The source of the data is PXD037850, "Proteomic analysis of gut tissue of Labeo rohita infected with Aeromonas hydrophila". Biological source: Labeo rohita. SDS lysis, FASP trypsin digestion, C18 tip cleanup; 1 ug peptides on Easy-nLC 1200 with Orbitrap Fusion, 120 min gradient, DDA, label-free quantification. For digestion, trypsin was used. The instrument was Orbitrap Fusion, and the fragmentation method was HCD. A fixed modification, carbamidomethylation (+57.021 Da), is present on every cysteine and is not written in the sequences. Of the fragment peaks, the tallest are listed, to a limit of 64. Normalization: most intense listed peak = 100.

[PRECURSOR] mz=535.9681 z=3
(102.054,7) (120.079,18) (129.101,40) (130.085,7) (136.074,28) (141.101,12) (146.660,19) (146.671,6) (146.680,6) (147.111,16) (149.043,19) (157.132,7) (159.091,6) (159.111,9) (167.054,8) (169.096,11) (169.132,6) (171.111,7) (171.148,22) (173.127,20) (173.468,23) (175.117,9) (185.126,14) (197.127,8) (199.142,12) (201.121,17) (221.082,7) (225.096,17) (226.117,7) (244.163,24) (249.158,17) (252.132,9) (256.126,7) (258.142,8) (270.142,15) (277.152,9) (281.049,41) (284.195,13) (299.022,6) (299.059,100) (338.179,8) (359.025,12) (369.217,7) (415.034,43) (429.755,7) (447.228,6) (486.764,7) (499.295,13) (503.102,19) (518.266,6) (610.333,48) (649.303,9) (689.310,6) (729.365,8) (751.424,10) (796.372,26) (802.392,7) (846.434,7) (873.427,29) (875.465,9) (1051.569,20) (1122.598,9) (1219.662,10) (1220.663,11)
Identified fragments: y1 = 147.111 | y6 = 751.424 | y10 = 1051.569 | y11 = 1122.598 | y12 = 1219.662 | y12++ = 610.333 | b2 = 201.121 | y1-H2O = 129.101 | y1-NH3 = 130.085 | b3-H2O = 270.142 | b4-H2O = 369.217 | a2 = 173.127 | internal PAG = 226.117 | imm. F = 120.079 | y12 isotope = 1220.663
Best hit: ISSVPAGGSVTFDLKK (prob. 90%)
Modified residues: none | Elemental formula: C72H120N18O23 | Matched intensity: 26% | Taxon: Labeo rohita | Precursor neutral mass: 1604.882 Da | Order not fixed by the main ion series: I1-S2, S3-V4, G7-V10, T11-K15